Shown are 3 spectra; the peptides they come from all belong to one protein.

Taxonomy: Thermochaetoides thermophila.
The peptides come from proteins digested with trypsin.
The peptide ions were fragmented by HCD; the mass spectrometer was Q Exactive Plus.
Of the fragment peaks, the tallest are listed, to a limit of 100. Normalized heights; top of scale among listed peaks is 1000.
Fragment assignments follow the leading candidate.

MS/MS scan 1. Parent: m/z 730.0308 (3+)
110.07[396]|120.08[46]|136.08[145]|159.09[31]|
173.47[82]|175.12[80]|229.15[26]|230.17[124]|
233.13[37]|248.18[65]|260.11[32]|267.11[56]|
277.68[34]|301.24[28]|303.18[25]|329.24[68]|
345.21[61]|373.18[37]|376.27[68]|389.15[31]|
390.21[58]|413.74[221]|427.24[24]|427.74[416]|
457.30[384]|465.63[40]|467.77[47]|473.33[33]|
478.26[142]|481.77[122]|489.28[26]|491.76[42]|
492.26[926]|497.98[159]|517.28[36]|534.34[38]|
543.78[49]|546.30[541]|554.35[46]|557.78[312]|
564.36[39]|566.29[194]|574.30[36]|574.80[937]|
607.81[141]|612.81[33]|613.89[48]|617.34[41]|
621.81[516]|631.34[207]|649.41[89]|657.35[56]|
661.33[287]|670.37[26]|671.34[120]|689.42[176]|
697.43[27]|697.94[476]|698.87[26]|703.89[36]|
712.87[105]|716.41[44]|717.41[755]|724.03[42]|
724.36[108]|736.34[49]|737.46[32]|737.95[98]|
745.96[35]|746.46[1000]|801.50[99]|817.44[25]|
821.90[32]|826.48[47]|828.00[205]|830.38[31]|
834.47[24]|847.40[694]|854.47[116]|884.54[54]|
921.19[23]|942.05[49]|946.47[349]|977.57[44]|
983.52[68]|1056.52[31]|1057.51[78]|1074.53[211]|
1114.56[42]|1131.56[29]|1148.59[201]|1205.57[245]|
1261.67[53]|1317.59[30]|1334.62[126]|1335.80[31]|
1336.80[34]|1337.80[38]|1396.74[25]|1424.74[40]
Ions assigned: Imm-H (110.07), Imm-Y (136.08), Imm-W (159.09), y1 (175.12), cleaved tag (230.17), internal MQ (260.11), internal HE (267.11), a1 (301.24), y3 (303.18), b1 (329.24), y4-NH3 (373.18), internal EMQ (389.15), y4 (390.21), b5++ (427.74), b2 (457.30), y5 (489.28), b6++ (492.26), y6 (546.30), b3 (554.35), b7++ (557.78), b8-H2O++ (612.81), b8++ (621.81), y7 (661.33), b9++ (671.34), a4 (689.42), b4 (717.41), p-H2O+++ (724.03), p-NH3+++ (724.36), y13++ (736.34), b11++ (821.90), a5 (826.48), y8-NH3 (830.38), y8 (847.40), b5 (854.47), y9 (946.47), b6 (983.52), y10-H2O (1056.52), y10-NH3 (1057.51), y10 (1074.53), b7 (1114.56), y11 (1205.57), y12-NH3 (1317.59), y12 (1334.62)
First choice: [+229.1629]-VQPYHEMQVWDGVSGAR
Conf.: 0.99
Likely interfering peptide: [+229.1629]-RAETFQADIYPPAVGLRPAVSAK[+229.1629], charge 4, m/z 729.67; its peaks: y1 (376.27), y3 (534.34), y6 (801.50), b5 (834.47), b8 (1148.59), b9 (1261.67), b10 (1424.74)

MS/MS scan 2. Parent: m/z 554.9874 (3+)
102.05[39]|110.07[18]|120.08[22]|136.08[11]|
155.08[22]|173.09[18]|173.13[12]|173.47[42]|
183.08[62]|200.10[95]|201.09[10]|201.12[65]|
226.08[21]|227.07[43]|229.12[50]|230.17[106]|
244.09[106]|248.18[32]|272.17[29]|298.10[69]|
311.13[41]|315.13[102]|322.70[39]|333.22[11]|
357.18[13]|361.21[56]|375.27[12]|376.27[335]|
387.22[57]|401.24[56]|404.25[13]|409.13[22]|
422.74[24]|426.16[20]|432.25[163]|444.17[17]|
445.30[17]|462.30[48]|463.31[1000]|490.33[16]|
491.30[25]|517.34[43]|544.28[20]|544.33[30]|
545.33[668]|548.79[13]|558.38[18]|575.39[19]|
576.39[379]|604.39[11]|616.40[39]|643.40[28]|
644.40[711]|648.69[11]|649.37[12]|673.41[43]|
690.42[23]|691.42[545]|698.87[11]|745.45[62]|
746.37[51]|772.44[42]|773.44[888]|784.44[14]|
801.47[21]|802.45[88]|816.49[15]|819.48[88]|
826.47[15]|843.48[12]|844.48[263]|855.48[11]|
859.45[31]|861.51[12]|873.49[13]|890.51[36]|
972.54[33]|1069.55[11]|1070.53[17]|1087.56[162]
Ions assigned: Imm-E (102.05), internal EA-CO (173.09), internal LS-CO (173.13), internal EA-H2O (183.08), internal AQ (200.10), internal EA (201.09), internal LS (201.12), internal VE (229.12), cleaved tag (230.17), internal QD (244.09), internal AQD (315.13), a1 (333.22), internal QDL (357.18), b1 (361.21), y1 (376.27), y5-H2O++ (401.24), a2 (404.25), b2 (432.25), internal EAQD (444.17), y2-H2O (445.30), y2 (463.31), a3 (517.34), b3 (545.33), y3-H2O (558.38), y3 (576.39), a4 (616.40), b4 (644.40), y4-H2O (673.41), y4 (691.42), a5 (745.45), b5 (773.44), y5-H2O (801.47), y5-NH3 (802.45), a6 (816.49), y5 (819.48), b6-H2O (826.47), b6 (844.48), y6-NH3 (873.49), y6 (890.51), b7 (972.54), b8-H2O (1069.55), b8-NH3 (1070.53), b8 (1087.56)
First choice: [+229.1629]-MALVEAQDLSK[+229.1629]
Conf.: 0.99

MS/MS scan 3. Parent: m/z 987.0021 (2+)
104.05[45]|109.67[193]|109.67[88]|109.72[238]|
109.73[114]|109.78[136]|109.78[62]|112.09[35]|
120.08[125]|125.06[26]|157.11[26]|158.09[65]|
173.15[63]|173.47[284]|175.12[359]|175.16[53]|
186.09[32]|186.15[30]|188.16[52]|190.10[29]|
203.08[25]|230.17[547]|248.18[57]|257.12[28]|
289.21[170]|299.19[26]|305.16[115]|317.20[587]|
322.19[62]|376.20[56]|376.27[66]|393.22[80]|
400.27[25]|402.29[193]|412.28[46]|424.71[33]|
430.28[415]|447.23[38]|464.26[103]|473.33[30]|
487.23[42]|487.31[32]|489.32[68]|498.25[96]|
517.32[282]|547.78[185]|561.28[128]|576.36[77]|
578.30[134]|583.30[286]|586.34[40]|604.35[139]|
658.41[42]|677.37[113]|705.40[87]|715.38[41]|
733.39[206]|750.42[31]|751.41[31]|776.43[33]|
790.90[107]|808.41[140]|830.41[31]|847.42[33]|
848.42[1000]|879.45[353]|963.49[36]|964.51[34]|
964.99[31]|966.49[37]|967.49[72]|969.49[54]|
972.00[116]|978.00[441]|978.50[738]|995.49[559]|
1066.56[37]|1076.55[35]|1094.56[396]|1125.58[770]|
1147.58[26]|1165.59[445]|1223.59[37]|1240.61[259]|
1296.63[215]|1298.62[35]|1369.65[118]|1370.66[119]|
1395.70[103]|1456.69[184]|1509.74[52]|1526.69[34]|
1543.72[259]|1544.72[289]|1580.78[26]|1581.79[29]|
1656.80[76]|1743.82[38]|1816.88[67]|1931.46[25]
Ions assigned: Imm-M (104.05), Imm-R-NH3 (112.09), Imm-F (120.08), y1-H2O (157.11), y1-NH3 (158.09), y1 (175.12), internal NA (186.09), internal AM (203.08), cleaved tag (230.17), internal NAA (257.12), a1 (289.21), y2-NH3 (305.16), b1 (317.20), y2 (322.19), y3-NH3 (376.20), y3 (393.22), a2 (402.29), b2-H2O (412.28), b2 (430.28), y4-NH3 (447.23), y4 (464.26), a3 (489.32), b3 (517.32), y5-NH3 (561.28), a4 (576.36), y5 (578.30), b4-H2O (586.34), b4 (604.35), y6 (677.37), a5 (705.40), b5-H2O (715.38), b5 (733.39), y7 (808.41), b6-H2O (830.41), b6 (848.42), y8 (879.45), a7 (967.49), p-H2O++ (978.00), p-H2O++ isotope (978.50), b7 (995.49), a8 (1066.56), b8-H2O (1076.55), b8 (1094.56), y10 (1125.58), b9-H2O (1147.58), b9 (1165.59), y11-NH3 (1223.59), y11 (1240.61), b10 (1296.63), y12 (1369.65), y12 isotope (1370.66), b11 (1395.70), y13 (1456.69), b12 (1509.74), y14-NH3 (1526.69), y14 (1543.72), y14 isotope (1544.72), b13 (1580.78), b13 isotope (1581.79), y15 (1656.80)
First choice: [+229.1629]-SLSSEDFVAMVNAAFR
Conf.: 0.99

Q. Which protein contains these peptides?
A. Ubiquinone biosynthesis monooxygenase-like protein (CTHT_0057100, G0SCG2, Chaetomium thermophilum).

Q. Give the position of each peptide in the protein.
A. MALVEAQDLSK (62-72), VQPYHEMQVWDGVSGAR (112-128), SLSSEDFVAMVNAAFR (286-301).

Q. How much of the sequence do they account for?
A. That is 44 of 432 residues, so 10%.